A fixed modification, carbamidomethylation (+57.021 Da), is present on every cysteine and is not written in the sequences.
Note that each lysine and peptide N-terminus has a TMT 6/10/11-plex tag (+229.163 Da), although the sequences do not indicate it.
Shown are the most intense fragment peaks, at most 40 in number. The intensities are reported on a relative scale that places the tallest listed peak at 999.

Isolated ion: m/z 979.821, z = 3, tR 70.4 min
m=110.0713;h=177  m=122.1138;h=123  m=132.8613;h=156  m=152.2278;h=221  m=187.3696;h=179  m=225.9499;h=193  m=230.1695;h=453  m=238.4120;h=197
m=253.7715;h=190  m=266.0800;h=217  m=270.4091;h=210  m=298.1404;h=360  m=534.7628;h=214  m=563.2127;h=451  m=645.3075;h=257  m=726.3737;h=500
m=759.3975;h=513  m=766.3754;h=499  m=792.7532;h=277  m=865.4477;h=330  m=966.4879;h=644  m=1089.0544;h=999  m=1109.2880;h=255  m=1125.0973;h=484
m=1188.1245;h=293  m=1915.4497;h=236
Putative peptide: FTCQVTHEGSTVEKNVVPAECS (90%)
Mods: only the fixed ones
Intensity explained: 54%
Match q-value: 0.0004
Order not shown by the fragments: F1-Q4, H7-G9, S10-N15, P18-E20, C21-S22
Peak identities:
y2: 266.0800
y5: 563.2127
b4: 766.3754
b5: 865.4477
b6: 966.4879
b9^2: 645.3075
b15^2: 1089.0544
b17^2: 1188.1245
PAE internal: 298.1404
immonium H: 110.0713
whole tag: 230.1695

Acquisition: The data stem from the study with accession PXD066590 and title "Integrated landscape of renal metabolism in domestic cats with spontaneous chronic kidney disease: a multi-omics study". Species of origin: Felis catus. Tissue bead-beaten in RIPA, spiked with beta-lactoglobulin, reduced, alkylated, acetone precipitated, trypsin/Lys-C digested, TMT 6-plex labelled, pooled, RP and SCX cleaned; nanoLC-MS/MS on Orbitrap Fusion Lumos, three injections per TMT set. The peptides come from proteins digested with trypsin. Data were collected on Orbitrap Fusion Lumos.